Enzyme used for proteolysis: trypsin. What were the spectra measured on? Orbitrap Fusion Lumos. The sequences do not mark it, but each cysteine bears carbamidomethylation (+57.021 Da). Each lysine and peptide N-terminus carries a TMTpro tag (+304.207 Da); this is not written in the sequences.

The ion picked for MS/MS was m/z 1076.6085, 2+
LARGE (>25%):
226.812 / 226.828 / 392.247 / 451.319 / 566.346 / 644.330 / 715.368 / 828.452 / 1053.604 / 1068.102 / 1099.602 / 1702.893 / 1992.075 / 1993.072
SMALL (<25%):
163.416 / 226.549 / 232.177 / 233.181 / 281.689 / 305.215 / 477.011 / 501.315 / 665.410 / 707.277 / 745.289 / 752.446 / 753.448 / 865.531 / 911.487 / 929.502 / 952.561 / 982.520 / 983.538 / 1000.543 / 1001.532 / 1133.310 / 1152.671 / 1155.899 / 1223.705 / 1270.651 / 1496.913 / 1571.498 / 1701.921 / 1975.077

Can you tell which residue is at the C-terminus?
Lysine, i.e. K.

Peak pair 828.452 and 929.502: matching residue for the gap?
A residue mass of 101.048, that of threonine (T), matches the observed gap of 101.050.

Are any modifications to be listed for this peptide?
None to report.

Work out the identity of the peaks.
* 305.22 = cleaved tag
* 392.25 = b1
* 451.32 = y1
* 501.32 = a2
* 566.35 = y2
* 644.33 = b3
* 665.41 = y3
* 715.37 = b4
* 752.45 = y4
* 828.45 = b5
* 865.53 = y5
* 911.49 = b6-H2O
* 929.50 = b6
* 952.56 = y6
* 982.52 = b7-H2O
* 1000.54 = b7
* 1053.60 = y7
* 1068.10 = p-NH3 2+
* 1099.60 = b8
* 1152.67 = y8
* 1223.71 = y9

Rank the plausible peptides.
SHDALTAVTSLSVDK
Conf.: almost certain

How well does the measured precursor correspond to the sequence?
Taking 1076.6089 as the calculated m/z, the error equals -0.4 ppm.

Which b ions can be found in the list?
b1, b3, b4, b5, b6, b7 and b8.